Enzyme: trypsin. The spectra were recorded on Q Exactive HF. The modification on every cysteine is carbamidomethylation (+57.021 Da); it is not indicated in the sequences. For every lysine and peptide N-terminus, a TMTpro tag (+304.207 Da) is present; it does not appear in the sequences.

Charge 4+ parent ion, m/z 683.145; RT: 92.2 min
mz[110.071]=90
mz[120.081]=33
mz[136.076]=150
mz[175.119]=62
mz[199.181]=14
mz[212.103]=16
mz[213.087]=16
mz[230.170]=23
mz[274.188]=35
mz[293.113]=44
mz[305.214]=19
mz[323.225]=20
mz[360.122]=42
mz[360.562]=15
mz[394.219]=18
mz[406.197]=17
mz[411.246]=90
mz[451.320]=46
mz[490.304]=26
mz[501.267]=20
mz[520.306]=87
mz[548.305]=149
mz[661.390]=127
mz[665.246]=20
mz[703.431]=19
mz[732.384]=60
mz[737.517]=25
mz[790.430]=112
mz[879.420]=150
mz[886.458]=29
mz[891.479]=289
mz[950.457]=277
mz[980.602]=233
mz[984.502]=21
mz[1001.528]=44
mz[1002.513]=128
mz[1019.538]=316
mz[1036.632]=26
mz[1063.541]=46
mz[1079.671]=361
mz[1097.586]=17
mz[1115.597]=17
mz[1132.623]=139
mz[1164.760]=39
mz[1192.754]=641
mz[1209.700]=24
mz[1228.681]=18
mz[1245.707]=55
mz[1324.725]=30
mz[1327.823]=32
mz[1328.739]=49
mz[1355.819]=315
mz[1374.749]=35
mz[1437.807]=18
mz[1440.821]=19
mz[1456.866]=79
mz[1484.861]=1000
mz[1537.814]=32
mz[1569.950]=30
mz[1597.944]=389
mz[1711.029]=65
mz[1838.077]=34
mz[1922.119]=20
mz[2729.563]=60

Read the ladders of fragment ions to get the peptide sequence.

With m/z 683.145 and charge 4+, the precursor has a neutral mass of 2728.551 Da.

From the C-terminus, the y series, with water plus one proton (19.018) as its origin:
y1 175.119: +156.101 = R
y2 274.188: +99.069 = V
y3 411.246: +137.058 = H
y4 548.305: +137.059 = H
y5 661.390: +113.085 = L/I
y6 790.430: +129.040 = E
y7 891.479: +101.049 = T
y8 1019.538: +128.059 = Q
y9 1132.623: +113.085 = L/I
y10 1245.707: +113.084 = L/I
y11 1374.749: +129.042 = E
y12 1537.814: +163.065 = Y
How far from the last y ion to MH+? 1191.74 = a gap of unknown composition

b series, reading in from the N-terminus, initial value a proton (1.007):
b1 737.517: +736.510 = K(+304.21) with the terminal +304.21
b3 980.602: +243.085 = a mass that would fit D + Q, or E + N, or G + W
b4 1079.671: +99.069 = V
b5 1192.754: +113.083 = L/I
b6 1355.819: +163.065 = Y
b7 1484.861: +129.042 = E
b8 1597.944: +113.083 = L/I
b9 1711.029: +113.085 = L/I

Combined: K<243.085>VLYELLQTELHHVR. These steps give only the mass of each gap. Read L as L or I.

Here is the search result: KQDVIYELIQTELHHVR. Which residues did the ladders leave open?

- QD: calculated 243.086, observed 243.085
Peptide mass: 2728.552 Da (calculated).

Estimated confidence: 99%
Peaks accounted for:
imm. H	110.071
imm. Y	136.076
y1	175.119
y2	274.188
internal-YE	293.113
whole tag	305.214
y3-NH3	394.219
internal-IYE	406.197
y3	411.246
y8-H2O 2+	501.267
y4	548.305
y5	661.390
b1	737.517
y6	790.430
y7	891.479
b3	980.602
y8-H2O	1001.528
y8-NH3	1002.513
y8	1019.538
b4	1079.671
y9-NH3	1115.597
y9	1132.623
a5	1164.760
b5	1192.754
y10	1245.707
a6	1327.823
b6	1355.819
y11	1374.749
a7	1456.866
b7	1484.861
y12	1537.814
a8	1569.950
b8	1597.944
b9	1711.029
b11-H2O	1922.119
parent	2729.563